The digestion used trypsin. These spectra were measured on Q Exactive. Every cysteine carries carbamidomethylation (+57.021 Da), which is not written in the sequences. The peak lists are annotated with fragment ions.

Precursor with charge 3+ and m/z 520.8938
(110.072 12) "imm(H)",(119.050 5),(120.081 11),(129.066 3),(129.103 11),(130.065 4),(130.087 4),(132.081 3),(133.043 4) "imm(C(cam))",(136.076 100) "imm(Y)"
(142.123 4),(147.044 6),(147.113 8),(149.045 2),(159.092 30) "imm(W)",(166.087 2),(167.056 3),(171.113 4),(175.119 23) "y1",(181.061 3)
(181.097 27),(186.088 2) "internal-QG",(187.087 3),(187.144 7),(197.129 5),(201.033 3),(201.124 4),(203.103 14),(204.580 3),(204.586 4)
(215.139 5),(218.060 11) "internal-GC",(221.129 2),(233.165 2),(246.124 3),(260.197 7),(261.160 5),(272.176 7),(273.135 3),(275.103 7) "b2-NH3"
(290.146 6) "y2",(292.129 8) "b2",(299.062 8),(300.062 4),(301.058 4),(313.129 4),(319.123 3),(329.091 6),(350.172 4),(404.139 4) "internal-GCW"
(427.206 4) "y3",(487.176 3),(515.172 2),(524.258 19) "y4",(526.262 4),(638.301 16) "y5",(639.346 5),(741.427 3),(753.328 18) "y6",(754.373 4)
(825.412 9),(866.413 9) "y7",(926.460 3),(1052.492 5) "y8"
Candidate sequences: {"YQGCWIDNPHN[Deamidated]R": 0.99}
Modifications: deamidation on N11
Precursor mass error: +1.3 ppm
Share of listed intensity explained: 53%
Cleavages seen: 9 of 11
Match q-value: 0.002